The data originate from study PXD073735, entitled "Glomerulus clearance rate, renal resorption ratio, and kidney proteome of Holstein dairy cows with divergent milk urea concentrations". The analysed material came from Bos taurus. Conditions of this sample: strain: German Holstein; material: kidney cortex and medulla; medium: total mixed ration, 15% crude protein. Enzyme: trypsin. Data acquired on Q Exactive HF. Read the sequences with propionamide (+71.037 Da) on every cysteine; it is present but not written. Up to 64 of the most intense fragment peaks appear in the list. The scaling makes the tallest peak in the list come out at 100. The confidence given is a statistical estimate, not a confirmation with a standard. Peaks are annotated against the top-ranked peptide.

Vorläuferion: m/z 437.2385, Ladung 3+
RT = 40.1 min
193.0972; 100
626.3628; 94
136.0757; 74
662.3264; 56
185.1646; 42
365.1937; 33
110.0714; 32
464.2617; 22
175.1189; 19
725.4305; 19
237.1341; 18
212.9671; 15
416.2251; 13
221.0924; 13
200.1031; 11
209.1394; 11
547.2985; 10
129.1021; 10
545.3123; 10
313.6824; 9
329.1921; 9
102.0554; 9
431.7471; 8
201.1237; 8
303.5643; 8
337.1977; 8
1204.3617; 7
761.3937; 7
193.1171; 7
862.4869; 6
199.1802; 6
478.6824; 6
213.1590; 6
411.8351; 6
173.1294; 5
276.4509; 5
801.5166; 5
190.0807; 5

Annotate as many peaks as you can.
175.1189 [y1], 329.1921 [y3], 416.2251 [y4], 626.3628 [y6], 313.6824 [y6^2], 725.4305 [y7], 862.4869 [y8], 431.7471 [y8^2], 545.3123 [y11^2], 221.0924 [b2], 200.1031 [y4-17^2], 193.0972 [a2], 173.1294 [internal LS-28], 201.1237 [internal LS], 209.1394 [internal VH-28], 237.1341 [internal VH], 365.1937 [internal GAVH], 110.0714 [H immonium], 136.0757 [Y immonium]

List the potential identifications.
GYGAVHVPLSPGR
Estimated probability: 99%